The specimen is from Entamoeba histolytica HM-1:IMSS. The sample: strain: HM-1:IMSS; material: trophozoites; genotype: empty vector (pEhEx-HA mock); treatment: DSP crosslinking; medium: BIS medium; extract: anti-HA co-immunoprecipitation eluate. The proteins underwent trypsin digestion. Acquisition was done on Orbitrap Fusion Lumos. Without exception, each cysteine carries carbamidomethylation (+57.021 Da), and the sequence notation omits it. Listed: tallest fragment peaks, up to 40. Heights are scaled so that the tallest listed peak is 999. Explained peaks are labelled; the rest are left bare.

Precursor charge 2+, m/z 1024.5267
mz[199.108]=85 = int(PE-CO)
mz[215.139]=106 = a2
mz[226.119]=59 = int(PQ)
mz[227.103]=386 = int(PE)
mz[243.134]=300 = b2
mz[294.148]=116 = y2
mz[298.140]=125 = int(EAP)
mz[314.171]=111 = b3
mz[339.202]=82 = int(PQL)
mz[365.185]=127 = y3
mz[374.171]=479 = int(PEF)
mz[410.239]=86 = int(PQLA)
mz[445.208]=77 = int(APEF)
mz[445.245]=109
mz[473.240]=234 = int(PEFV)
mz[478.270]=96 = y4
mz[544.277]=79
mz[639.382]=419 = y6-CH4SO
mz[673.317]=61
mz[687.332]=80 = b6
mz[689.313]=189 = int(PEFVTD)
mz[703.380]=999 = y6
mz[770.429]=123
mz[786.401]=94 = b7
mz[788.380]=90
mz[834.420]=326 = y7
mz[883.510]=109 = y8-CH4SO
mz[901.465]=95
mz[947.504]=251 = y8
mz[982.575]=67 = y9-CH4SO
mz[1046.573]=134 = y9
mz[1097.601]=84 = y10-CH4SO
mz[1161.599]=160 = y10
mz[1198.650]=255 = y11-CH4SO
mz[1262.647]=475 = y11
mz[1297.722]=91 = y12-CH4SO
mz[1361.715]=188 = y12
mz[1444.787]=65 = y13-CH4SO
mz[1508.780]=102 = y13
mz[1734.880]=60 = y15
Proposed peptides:
* IEAPEFVTDVLMPQLAM(+15.99)K, 0.99
Mods: oxidation on M17 | Molecular formula: C92H150N20O28S2 | Calculated mass: 2047.0370 Da | Share of listed intensity explained: 92% | Cleavages seen: 13 of 17 | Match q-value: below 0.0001 | Protein's organism: Entamoeba histolytica | Neutral mass: 2047.039 Da